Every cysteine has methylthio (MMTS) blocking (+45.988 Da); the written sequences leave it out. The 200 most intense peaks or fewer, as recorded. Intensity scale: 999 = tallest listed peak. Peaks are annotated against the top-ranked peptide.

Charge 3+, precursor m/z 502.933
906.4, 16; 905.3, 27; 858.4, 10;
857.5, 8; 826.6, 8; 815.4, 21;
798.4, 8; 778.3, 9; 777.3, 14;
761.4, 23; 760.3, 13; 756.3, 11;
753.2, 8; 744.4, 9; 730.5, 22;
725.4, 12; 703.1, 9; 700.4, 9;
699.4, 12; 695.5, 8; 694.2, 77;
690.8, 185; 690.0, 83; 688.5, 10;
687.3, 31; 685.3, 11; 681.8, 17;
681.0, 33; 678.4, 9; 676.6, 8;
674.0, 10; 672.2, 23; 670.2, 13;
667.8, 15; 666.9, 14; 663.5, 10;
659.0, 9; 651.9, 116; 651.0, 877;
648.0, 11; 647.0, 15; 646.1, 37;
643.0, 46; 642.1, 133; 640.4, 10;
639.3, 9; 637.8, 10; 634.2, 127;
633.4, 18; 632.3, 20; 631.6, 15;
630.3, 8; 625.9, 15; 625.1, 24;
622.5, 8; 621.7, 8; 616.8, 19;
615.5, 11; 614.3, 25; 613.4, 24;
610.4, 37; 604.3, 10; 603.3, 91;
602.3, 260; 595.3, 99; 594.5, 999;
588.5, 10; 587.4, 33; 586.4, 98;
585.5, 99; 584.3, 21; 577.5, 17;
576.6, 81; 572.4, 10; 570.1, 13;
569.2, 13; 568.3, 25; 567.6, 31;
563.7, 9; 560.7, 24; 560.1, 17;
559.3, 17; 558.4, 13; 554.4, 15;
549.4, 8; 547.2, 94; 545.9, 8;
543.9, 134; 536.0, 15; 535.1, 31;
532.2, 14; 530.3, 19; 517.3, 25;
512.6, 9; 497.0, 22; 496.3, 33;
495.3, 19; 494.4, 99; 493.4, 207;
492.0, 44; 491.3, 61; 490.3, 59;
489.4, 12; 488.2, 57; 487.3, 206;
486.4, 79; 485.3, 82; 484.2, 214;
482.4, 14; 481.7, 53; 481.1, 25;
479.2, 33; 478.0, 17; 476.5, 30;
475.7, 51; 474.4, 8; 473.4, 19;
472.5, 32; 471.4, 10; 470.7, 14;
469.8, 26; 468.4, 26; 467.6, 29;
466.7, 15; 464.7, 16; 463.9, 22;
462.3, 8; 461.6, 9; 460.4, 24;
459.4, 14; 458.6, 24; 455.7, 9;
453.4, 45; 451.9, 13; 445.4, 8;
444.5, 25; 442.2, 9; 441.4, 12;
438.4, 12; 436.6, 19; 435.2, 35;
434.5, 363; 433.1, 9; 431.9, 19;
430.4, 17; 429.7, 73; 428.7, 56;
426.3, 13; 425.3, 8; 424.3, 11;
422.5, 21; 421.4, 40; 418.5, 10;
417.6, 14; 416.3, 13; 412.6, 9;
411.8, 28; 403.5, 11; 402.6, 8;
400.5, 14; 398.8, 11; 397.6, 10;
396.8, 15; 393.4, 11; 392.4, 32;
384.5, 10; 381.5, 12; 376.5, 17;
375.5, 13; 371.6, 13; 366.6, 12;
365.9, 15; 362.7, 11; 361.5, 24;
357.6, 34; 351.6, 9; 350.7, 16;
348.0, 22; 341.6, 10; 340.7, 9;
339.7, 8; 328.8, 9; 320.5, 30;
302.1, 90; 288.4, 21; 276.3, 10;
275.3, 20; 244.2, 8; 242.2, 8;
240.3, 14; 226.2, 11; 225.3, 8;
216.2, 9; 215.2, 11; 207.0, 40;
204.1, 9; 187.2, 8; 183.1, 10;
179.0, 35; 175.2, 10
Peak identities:
594.5 → y11++
651.0 → y12++
434.5 → y12+++
602.3 → y6+
484.2 → y13+++
543.9 → y10++
642.1 → y12-H2O++
603.3 → y6+ isotope
302.1 → b3-H2O+ or y6++
207.0 → b2+
179.0 → a2+
730.5 → y7+
Best candidate: GCITNNKKPLSTGK
Confidence: 99%
Molecular formula: C62H111N19O20S2
Calculated monoisotopic mass: 1505.7694 Da
Share of listed intensity explained: 40%
Cleavages seen: 6 of 13
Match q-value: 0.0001
Species: Bemisia tabaci
Precursor neutral mass: 1505.777 Da
Order not fixed by the main ion series: N5-K7, P9-K14

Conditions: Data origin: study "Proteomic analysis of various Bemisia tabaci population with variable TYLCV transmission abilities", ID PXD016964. The biological material was derived from Bemisia tabaci. Conditions of this sample: material: whole adult insects; medium: cotton seedlings. Digest: trypsin. What were the spectra measured on? LTQ Orbitrap Velos. Fragment tolerance: 0.5 m/z.